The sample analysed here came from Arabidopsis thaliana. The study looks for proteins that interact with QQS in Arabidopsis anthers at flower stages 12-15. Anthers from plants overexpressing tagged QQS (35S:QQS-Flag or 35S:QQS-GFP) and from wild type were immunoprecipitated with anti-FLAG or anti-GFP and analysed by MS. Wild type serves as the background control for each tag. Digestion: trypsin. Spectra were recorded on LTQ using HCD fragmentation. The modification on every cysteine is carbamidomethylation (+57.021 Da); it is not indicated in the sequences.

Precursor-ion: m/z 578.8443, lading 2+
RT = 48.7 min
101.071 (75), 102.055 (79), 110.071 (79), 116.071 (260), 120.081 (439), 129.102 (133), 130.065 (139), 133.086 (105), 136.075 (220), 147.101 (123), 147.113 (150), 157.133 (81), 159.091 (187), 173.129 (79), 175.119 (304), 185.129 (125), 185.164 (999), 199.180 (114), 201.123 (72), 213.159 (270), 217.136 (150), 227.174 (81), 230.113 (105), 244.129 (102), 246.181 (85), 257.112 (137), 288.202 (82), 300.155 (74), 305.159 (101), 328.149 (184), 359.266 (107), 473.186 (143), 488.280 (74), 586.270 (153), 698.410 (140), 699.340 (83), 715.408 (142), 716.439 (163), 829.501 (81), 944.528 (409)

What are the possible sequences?
- LVDDLEILVK: 99%

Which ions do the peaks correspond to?
147.113: y1, 246.181: y2, 359.266: y3, 829.501: y7, 944.528: y8, 213.159: b2, 129.102: y1-18, 185.164: a2, 473.186: internal-DDLE, 102.055: immonium E